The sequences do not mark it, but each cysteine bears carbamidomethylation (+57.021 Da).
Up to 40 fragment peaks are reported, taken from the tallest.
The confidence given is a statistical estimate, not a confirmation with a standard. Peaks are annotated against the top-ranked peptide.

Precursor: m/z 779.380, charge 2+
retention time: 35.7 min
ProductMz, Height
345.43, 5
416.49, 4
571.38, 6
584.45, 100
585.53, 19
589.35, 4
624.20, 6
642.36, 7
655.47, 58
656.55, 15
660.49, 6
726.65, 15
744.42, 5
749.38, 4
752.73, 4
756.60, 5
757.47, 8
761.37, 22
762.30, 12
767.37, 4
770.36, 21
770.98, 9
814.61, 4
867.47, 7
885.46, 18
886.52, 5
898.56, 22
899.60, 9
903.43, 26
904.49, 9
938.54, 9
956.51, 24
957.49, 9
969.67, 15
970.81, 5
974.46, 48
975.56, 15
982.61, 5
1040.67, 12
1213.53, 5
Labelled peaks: 345.43 = y3 +GLR, 416.49 = y4 +A, 584.45 = y6 +PA, 655.47 = y7 +A, 726.65 = y8 +A, 898.56 = y10 +DG, 969.67 = y11 +A, 1040.67 = y12 +A, 589.35 = b6, 660.49 = b7 +A, 903.43 = b10 +DGA, 974.46 = b11 +A, 1213.53 = b14 +PAA, 571.38 = b6-H2O, 642.36 = b7-H2O, 757.47 = b8-H2O, 885.46 = b10-H2O, 956.51 = b11-H2O, 770.36 = prec-H2O(2+), 656.55 = y7 M+1, 886.52 = b10-H2O M+1, 899.60 = y10 M+1, 904.49 = b10 M+1, 957.49 = b11-H2O M+1, 970.81 = y11 M+1, 975.56 = b11 M+1
Suggested sequence: ETASEAADGAAPAAGLR (confident, 99%)
PTMs: none
Elemental formula: C63H104N20O26
Monoisotopic mass: 1556.7431 Da
Matched intensity: 80%
Cleavages seen: 8 of 16
Taxon: Mus musculus
Residues the ladder does not order: E1-E5, D8-G9, P12-A13, G15-R17

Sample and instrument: The material is from Mus musculus. Conditions of this sample: run type: fraction series; material: brain; extract: whole proteome, in-gel tryptic digest; fraction: 2. Digest: trypsin. The instrument in this experiment was LTQ Orbitrap; ions were fragmented by CID. Fragment masses are of low resolution, good to about 0.5 m/z.